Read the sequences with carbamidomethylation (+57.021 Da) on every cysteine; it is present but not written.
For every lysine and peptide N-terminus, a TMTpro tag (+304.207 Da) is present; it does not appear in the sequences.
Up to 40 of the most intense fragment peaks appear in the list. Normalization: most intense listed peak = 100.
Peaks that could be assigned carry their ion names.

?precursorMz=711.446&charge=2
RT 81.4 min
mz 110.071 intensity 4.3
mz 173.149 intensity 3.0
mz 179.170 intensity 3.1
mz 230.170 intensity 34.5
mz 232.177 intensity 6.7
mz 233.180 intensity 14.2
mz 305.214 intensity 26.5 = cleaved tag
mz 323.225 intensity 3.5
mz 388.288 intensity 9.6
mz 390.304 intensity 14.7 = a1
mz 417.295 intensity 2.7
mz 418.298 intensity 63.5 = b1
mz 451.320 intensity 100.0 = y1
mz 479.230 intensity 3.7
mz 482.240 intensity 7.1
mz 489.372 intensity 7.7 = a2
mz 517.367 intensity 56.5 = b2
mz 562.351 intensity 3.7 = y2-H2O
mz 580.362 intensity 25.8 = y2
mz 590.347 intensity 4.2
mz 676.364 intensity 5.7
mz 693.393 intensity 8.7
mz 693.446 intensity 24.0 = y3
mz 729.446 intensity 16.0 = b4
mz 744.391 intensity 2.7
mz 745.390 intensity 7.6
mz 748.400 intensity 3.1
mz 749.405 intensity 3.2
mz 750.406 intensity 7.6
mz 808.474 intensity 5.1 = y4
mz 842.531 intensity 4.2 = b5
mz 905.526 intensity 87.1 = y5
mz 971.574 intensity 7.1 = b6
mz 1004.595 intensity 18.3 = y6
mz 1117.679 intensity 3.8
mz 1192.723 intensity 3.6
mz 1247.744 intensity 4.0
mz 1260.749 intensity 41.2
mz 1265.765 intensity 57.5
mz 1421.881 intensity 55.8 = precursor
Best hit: LVPDLEK - 99%
Mods: only the fixed ones | Chemical formula: C53[13C]14H114N10[15N]4O18 | Taxon: Rattus norvegicus

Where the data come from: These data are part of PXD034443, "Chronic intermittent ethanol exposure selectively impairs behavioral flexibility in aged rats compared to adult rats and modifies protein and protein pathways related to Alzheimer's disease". Organism(s): Rattus norvegicus. Recorded for this sample: material: hippocampus; time: young adult (8 weeks old at start); tmt mix: ethanol gavage and water gavage rats; fraction: 6. The protein sample was treated with trypsin for digestion. Acquired on Q Exactive HF.